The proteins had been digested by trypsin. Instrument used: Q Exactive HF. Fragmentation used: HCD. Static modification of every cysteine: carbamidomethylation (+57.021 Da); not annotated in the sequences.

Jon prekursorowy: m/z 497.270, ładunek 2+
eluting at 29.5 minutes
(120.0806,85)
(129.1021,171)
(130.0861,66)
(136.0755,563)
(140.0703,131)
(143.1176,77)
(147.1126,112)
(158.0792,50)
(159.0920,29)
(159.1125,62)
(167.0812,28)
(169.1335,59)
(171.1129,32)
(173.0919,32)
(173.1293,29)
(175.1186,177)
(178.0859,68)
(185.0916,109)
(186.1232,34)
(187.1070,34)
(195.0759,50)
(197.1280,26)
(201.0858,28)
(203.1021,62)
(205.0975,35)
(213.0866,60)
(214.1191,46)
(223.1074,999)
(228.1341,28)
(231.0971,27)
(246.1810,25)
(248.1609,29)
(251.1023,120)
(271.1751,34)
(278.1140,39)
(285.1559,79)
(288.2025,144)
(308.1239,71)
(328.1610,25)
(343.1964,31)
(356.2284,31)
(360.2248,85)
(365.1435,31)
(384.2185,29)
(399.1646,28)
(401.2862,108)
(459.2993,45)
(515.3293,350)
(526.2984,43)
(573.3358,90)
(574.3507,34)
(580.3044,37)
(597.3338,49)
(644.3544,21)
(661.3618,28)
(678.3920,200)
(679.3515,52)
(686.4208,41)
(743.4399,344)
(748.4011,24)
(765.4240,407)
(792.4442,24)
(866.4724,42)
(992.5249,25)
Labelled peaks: {"y1-H2O": 129.10, "y1-NH3": 130.09, "imm Y": 136.08, "int. GL-CO": 143.12, "y1": 147.11, "int. GL": 171.11, "int. NV-CO": 186.12, "int. NV": 214.12, "a2": 223.11, "int. LN": 228.13, "y2": 246.18, "b2": 251.10, "int. GLN": 285.16, "b3": 308.12, "int. NVN": 328.16, "y3-NH3": 343.20, "y3": 360.22, "y5": 573.34, "y6": 686.42, "y7": 743.44}
Rank 1: SYGLNVNVK
Chance of being right: 50%
Could also be: SYGINVNVK - 50%